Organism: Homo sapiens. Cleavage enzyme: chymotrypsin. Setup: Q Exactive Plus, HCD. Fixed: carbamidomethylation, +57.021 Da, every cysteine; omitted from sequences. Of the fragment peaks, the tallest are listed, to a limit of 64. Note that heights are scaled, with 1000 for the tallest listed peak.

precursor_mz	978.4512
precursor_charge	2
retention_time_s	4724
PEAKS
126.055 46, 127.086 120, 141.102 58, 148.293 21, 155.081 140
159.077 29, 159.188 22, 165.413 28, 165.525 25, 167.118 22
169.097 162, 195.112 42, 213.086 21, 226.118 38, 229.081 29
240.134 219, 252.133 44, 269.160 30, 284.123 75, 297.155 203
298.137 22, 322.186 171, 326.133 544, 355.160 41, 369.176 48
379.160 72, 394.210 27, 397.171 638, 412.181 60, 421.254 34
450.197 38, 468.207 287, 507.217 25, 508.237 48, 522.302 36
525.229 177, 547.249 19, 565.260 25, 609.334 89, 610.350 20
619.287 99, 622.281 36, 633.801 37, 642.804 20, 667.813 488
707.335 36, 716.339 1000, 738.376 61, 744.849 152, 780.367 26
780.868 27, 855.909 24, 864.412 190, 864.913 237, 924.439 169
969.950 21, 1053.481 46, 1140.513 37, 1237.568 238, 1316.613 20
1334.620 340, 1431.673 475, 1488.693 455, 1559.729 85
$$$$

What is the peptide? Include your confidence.
[+42.0106]-ADPAAGPPPSEGEESTVRF
ID confidence: high, 99%

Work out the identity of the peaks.
716.339,y13(2+)
397.171,b4
326.133,b3
667.813,y12(2+)
1431.673,y13
1488.693,y14
1334.620,y12
468.207,b5
1237.568,y11
864.913,y17(2+)+i
240.134,int PAA
297.155,int PAAG
864.412,y17(2+)
525.229,b6
322.186,y2
924.439,y8
169.097,int PA
744.849,y14(2+)
155.081,int GP
127.086,int GP-CO
619.287,y11(2+)
609.334,y5
1559.729,y15
284.123,int DPA
379.160,b4-H2O
738.376,y6
141.102,int PA-CO
508.237,int PPPSE
369.176,a4
1053.481,y9
252.133,int GPP
195.112,int PP
355.160,int DPAA
450.197,b5-H2O
226.118,int AGP
1140.513,y10
707.335,y13-H2O(2+)
522.302,y4
622.281,b7
421.254,y3
229.081,b2
780.868,y15(2+)+i
394.210,int PAAGP
780.367,y15(2+)
565.260,int PPPSEG
507.217,b6-H2O
167.118,int PP-CO
298.137,a3
213.086,int DP
1316.613,y12-H2O

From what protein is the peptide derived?
Protein kinase C beta type (PRKCB, P05771), residues 2 to 20.

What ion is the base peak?
m/z 716.339 represents y13(2+), namely the last 13 residues (PPPSEGEESTVRF), charge 2+.

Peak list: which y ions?
y2, y3, y4, y5, y6, y8, y9, y10, y11, y12, y13, y14, y15 and y17.

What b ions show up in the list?
b2, b3, b4, b5, b6 and b7.